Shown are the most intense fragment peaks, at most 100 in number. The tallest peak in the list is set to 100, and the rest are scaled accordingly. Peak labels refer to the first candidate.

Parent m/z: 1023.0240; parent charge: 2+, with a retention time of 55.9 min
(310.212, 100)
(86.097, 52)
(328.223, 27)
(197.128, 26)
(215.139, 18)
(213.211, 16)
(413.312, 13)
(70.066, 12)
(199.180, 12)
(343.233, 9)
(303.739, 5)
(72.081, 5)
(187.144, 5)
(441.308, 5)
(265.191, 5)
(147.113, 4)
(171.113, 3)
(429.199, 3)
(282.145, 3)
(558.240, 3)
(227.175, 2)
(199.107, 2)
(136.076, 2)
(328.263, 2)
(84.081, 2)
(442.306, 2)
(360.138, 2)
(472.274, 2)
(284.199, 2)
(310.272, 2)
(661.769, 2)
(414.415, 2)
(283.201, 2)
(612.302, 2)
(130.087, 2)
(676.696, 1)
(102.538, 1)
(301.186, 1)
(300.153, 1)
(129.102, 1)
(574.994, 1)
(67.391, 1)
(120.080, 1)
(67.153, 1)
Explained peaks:
y1 147.113
y3 343.233
y4 472.274
b2 215.139
b3 328.223
b4 441.308
y1-18 129.102
y1-17 130.087
b2-18 197.128
b3-18 310.212
a2 187.144
a4 413.312
int. PT-28 171.113
int. PT 199.107
int. LI-28 199.180
int. LI 227.175
int. PTT-18 282.145
int. PTT 300.153
int. TEE 360.138
int. PTTE 429.199
int. PTTEE 558.240
imm. P 70.066
imm. V 72.081
imm. K-17 84.081
imm. L/I 86.097
Suggested sequence: ITLIPTTEEIEM[Oxidation]GEEPVK
Posterior probability: 90%
Modified residues: oxidation on M12 | Chemical formula: C89H149N19O33S | Theoretical neutral mass: 2044.0286 Da | Precursor error: +2.4 ppm | Explained intensity: 86% | Bonds covered: 6 of 17 | Source protein: Phosphate acyltransferase (plsX, A0A3F3HE58) | Location: 53-70 | Taxon: Fructobacillus tropaeoli | Order not shown by the fragments: I1-T2, P5-E14, P16-V17

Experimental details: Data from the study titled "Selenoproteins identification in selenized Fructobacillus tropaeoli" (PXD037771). Organism of origin: Fructobacillus tropaeoli. Sample conditions: strain: CRL 2034; material: cell-free extract; medium: MRSf; time: 24 h growth; extract: size-exclusion chromatography selenium peak fraction, trypsin digest. Digested with trypsin. The mass spectrometer used was Q Exactive HF, with HCD as the fragmentation method.